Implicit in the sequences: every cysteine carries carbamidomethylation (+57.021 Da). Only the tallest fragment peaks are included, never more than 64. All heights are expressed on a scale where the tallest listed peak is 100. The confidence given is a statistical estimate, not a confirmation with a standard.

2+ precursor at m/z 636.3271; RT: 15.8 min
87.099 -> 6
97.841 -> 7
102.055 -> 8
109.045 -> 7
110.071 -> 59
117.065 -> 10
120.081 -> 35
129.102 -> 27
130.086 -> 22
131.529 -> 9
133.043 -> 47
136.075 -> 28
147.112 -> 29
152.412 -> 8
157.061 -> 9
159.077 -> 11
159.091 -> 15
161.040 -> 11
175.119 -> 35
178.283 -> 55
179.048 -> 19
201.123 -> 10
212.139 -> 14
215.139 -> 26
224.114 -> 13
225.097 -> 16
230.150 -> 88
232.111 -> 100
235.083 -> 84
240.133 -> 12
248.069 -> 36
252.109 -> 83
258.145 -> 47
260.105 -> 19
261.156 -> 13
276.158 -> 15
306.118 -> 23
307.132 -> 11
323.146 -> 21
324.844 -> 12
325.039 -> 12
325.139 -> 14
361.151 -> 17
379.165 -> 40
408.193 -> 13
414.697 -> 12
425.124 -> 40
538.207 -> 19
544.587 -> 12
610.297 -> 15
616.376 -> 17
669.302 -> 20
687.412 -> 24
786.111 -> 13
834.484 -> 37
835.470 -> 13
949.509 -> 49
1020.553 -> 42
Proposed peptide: NHADFATVQLR
Confidence in the match: very strong, 99%
Other possibilities: none in contention
Molecular formula: C55H86N18O17; Precursor mass error: -1.7 ppm; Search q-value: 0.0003; From protein: Laminin subunit alpha-2 (LAMA2, P24043); Position in protein: 2809-2819; Species: Homo sapiens; Stretches of unproven order: N1-H2, V8-L10
Labelled peaks: 110.071 = immonium H, 120.081 = immonium F, 175.119 = y1, 224.114 = a2, 235.083 = b2-NH3, 252.109 = b2, 306.118 = b3-NH3, 323.146 = b3, 379.165 = b7(2+), 616.376 = y5, 687.412 = y6, 834.484 = y7, 949.509 = y8, 1020.553 = y9

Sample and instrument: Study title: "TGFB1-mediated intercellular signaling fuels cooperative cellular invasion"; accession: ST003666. The origin of the sample is Homo sapiens. Sample details: material: conditioned medium; strain: follower subpopulation. Cleavage enzyme: trypsin. Recorded with HCD fragmentation (instrument: Thermo Orbitrap Fusion Lumos Tribrid).